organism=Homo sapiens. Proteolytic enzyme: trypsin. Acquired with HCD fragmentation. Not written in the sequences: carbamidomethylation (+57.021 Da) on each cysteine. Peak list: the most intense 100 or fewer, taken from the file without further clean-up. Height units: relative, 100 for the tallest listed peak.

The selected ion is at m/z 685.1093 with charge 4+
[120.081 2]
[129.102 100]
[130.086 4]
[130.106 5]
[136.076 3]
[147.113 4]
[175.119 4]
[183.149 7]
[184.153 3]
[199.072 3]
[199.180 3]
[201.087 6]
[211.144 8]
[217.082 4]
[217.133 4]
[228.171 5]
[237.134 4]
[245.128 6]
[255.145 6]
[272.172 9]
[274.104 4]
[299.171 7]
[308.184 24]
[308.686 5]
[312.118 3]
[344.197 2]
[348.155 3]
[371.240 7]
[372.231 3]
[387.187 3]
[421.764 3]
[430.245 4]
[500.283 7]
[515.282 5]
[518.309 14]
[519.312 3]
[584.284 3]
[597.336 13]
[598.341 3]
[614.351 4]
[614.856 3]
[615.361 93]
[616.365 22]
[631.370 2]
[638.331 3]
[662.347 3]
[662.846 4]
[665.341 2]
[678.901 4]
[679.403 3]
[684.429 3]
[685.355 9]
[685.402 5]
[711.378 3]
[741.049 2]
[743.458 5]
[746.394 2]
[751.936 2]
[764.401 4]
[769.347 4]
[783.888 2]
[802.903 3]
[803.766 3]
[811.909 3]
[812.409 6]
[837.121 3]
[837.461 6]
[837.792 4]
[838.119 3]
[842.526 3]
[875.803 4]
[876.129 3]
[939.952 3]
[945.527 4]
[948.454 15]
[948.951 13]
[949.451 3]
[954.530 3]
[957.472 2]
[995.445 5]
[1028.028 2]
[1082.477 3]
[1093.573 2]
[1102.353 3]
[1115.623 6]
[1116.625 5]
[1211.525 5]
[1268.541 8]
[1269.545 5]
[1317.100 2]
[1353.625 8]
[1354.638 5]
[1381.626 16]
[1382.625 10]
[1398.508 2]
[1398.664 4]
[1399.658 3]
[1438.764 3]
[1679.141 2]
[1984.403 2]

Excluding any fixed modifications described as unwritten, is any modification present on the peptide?
Yes. What should be reported: acetylation on the N-terminus.

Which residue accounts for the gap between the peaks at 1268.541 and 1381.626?
The gap comes to 113.085. The residue that fits is leucine or isoleucine (L/I), residue mass 113.084.

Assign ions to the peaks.
imm(F) at 120.081 | y1 at 175.119 | int SE-H2O at 199.072 | b2 at 201.087 | int SE at 217.082 | int PF-CO at 217.133 | int VK at 228.171 | int PF at 245.128 | y2-NH3 at 255.145 | y2 at 272.172 | int SEG at 274.104 | y5++ at 308.184 | y5++ M+1 at 308.686 | b3-H2O at 312.118 | int PFV at 344.197 | y3 at 371.240 | y6++ at 372.231 | int SEGI at 387.187 | y7++ at 421.764 | y4 at 518.309 | y4 M+1 at 519.312 | y5 at 615.361 | y5 M+1 at 616.365 | y12++ at 678.901 | y12++ M+1 at 679.403 | y6 at 743.458 | b7 at 769.347 | b15-H2O++ at 802.903 | b15++ at 811.909 | y7 at 842.526 | b18++ at 948.454 | b18++ M+1 at 948.951 | b18++ M+2 at 949.451 | b9 at 995.445 | b10 at 1082.477 | y10 at 1115.623 | y10 M+1 at 1116.625 | b11 at 1211.525 | b12 at 1268.541 | b12 M+1 at 1269.545 | a13 at 1353.625 | a13 M+1 at 1354.638 | b13 at 1381.626 | b13 M+1 at 1382.625

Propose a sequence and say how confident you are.
[+42.0106]-ASEGPREPESEGIKLSADVKPFVPR (0.99)

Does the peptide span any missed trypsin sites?
Yes: after R6 and K14 (2 in all).

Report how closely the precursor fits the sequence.
With a calculated m/z of 685.1093, the error comes to -0.1 ppm.

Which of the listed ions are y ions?
y1, y2, y3, y4, y5, y6, y7, y10 and y12.